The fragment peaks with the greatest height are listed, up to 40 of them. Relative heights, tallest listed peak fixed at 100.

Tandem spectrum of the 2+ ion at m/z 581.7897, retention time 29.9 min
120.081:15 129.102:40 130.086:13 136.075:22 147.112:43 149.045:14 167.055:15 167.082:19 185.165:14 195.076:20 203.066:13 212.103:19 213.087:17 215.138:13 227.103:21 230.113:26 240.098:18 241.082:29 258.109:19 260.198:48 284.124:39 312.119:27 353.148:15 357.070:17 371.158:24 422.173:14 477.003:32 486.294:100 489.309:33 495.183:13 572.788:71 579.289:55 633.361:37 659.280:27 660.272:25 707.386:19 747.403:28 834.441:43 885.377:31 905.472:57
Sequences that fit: {"QEASNFPELK": "99%"}
Mods: none
Calculated mass: 1161.5666 Da
Measured neutral mass: 1161.565 Da
Order not shown by the fragments: Q1-E2, P7-E8
Fragment assignments: {"immonium F": 120.081, "y1-H2O": 129.102, "y1-NH3": 130.086, "y1": 147.112, "int PE": 227.103, "a2": 230.113, "b2-H2O": 240.098, "b2-NH3": 241.082, "b2": 258.109, "y2": 260.198, "b3-NH3": 312.119, "y4": 486.294, "precursor-H2O^2": 572.788, "y5": 633.361, "b6-H2O": 659.280, "b6-NH3": 660.272, "y6": 747.403, "y7": 834.441, "b8-H2O": 885.377, "y8": 905.472}

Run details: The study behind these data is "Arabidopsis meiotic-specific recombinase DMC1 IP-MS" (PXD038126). The sample derives from Arabidopsis thaliana. Sample details: treatment: anti-FLAG immunoprecipitation. Proteins were subjected to digestion with trypsin. MS2 spectra: HCD, acquired on Orbitrap Fusion Lumos.